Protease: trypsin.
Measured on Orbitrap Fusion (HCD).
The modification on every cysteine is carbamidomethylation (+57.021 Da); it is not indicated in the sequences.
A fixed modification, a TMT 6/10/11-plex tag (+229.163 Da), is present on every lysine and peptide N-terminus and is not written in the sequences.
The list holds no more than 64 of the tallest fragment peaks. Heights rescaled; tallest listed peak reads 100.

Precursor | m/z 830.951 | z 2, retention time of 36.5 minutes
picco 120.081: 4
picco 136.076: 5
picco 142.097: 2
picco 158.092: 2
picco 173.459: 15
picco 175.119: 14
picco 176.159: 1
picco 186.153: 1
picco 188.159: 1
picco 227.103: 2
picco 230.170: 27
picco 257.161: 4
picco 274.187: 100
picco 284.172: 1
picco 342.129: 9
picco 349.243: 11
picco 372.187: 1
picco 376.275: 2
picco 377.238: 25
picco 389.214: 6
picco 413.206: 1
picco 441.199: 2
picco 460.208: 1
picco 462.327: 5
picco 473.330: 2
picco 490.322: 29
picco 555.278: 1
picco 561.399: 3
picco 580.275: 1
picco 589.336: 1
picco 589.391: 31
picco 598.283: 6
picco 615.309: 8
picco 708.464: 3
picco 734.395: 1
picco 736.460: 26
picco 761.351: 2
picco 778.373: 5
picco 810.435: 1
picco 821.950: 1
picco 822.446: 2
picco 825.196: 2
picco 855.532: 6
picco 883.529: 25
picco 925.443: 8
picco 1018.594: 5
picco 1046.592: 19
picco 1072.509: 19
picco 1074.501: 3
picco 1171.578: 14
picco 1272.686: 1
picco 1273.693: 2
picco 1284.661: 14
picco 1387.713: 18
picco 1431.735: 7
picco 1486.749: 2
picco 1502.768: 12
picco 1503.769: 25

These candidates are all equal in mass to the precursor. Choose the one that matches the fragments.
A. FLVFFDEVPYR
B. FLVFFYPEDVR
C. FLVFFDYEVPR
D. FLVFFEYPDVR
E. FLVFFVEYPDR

(B)

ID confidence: 0.99
Identified fragments:
| m/z | ion |
|---|---|
| 274.187 | y2 |
| 589.391 | b3 |
| 490.322 | b2 |
| 230.170 | tag ion |
| 736.460 | b4 |
| 883.529 | b5 |
| 377.238 | b1 |
| 1072.509 | y8 |
| 1046.592 | b6 |
| 1387.713 | b9 |
| 1284.661 | y10 |
| 175.119 | y1 |
| 1171.578 | y9 |
| 349.243 | a1 |
| 342.129 | internal PED |
| 925.443 | y7 |
| 615.309 | y5 |
| 855.532 | a5 |
| 389.214 | y3 |
| 598.283 | y5-NH3 |
| 778.373 | y6 |
| 136.076 | imm. Y |
| 1018.594 | a6 |
| 462.327 | a2 |
| 257.161 | y2-NH3 |
| 120.081 | imm. F |
| 708.464 | a4 |
| 561.399 | a3 |
| 158.092 | y1-NH3 |
| 1273.693 | b8 13C |
| 441.199 | internal PEDV |
| 761.351 | y6-NH3 |
| 227.103 | internal PE |
| 822.446 | precursor-H2O++ 13C |
| 1272.686 | b8 |
| 821.950 | precursor-H2O++ |
| 372.187 | y3-NH3 |